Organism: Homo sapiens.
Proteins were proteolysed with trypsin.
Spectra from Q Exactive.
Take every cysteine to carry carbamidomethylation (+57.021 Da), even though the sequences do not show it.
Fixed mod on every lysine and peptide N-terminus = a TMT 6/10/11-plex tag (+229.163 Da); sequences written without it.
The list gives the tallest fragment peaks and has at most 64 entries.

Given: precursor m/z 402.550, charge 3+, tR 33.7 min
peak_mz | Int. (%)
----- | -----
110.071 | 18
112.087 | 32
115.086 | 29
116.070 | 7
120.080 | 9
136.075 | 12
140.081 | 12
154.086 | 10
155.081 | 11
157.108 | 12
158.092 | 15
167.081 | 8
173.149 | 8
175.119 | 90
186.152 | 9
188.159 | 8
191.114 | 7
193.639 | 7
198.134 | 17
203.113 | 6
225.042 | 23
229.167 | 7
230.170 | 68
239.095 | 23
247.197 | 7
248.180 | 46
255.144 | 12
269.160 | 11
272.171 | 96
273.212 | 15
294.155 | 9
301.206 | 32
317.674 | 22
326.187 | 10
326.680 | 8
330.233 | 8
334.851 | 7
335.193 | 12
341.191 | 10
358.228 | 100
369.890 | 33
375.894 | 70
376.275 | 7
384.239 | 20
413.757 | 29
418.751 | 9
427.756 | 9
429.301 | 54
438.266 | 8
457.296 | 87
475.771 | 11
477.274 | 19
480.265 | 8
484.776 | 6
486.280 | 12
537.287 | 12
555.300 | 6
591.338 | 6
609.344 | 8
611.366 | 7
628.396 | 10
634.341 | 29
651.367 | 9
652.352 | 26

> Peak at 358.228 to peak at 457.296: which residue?
Between the peaks lies a gap of 99.068, matching valine (V), for which the residue mass is 99.068.

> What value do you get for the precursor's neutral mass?
The m/z less the proton mass (1.00728), all multiplied by 3, is 1204.628 Da.

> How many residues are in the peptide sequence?
9 residues.

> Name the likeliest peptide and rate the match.
* AGVPGRS[Phospho]PR (99%)

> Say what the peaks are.
175.119: y1+, 272.171: y2+, 301.206: b1+, 358.228: b2+, 457.296: b3+, 611.366: b5+, 384.239: b6++, 157.108: y1-H2O+, 158.092: y1-NH3+, 255.144: y2-NH3+, 341.191: y3-H3PO4+, 651.367: y6-H3PO4+, 326.187: y6-H3PO4++, 418.751: b7-H3PO4++, 273.212: a1+, 330.233: a2+, 429.301: a3+, 369.890: parent-H3PO4+++, 155.081: internal-PG, 112.087: Imm-R-NH3, 230.170: whole tag

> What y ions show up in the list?
y1 and y2.